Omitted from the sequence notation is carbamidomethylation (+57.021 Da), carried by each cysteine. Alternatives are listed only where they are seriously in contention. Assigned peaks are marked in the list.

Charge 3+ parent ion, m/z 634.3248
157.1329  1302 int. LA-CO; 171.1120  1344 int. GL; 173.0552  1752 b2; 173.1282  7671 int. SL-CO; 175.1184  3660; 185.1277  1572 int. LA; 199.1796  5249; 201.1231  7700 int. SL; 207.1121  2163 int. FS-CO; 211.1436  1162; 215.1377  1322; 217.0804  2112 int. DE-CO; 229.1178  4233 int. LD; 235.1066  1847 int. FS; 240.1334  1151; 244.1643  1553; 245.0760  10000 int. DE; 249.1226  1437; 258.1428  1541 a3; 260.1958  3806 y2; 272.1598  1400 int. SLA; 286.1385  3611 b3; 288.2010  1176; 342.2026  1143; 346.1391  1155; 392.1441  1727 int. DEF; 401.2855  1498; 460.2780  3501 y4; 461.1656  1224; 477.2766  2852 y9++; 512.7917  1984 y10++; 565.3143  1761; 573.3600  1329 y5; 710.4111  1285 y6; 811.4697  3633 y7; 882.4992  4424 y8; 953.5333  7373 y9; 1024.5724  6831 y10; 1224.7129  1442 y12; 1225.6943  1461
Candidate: DGLDEFSLAAATHIAELK
Confidence: almost certain
Modified residues: none
Formula: C84H133N21O29
Share of listed intensity explained: 78%
Bond coverage: 11 of 17
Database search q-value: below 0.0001
Protein: Anthranilate phosphoribosyltransferase (trpD, P20574)
Order not shown by the fragments: D1-G2, D4-F6, S7-L8, A15-E16, L17-K18

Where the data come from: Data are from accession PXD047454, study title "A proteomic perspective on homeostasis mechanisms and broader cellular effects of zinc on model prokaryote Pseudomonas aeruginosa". In terms of species, the sample is from Pseudomonas aeruginosa PAO1. Sample conditions: material: cells; medium: M9 minimal medium; time: 16 h (mid-log phase). Proteins were cut into peptides with trypsin. Acquired on Q Exactive.